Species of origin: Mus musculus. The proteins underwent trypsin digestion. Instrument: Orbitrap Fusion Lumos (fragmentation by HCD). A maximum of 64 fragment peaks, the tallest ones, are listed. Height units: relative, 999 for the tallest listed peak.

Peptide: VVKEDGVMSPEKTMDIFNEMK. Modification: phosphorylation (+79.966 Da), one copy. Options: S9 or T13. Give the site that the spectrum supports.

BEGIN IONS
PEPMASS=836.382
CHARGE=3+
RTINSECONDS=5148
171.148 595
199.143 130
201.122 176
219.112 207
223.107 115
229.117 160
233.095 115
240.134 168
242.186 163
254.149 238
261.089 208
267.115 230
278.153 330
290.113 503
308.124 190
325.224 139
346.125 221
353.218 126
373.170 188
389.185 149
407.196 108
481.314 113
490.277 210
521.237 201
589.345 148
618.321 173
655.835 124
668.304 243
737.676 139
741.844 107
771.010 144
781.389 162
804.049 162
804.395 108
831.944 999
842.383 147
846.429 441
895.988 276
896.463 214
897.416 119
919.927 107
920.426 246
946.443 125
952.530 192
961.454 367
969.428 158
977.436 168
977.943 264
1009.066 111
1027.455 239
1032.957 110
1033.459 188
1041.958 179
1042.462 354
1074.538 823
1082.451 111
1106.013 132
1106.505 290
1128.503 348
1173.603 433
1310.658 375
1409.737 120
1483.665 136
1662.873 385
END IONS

A modification at S9 accounts for y12 2+ at 741.844 and y9 at 1128.503, whereas one at T13 does not. S9 is the modified position, so the peptide reads VVKEDGVMS[Phospho]PEKTMDIFNEMK.

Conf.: almost certain, 99%
Peaks accounted for: 278.153 y2 +MK; 407.196 y3 +E; 521.237 y4 +N; 668.304 y5 +F; 781.389 y6 +I; 1027.455 y8 +MD; 1128.503 y9 +T; 741.844 y12 2+ +PEK; 199.143 b2 +VV; 389.185 y3-H2O; 919.927 y16-H3PO4 2+; 977.436 y17-H3PO4 2+; 1106.013 y19-H3PO4 2+; 1041.958 b18-H2O 2+; 1042.462 b18-NH3 2+; 171.148 a2; 373.170 int(KED); 977.943 y17-H3PO4 2+ isotope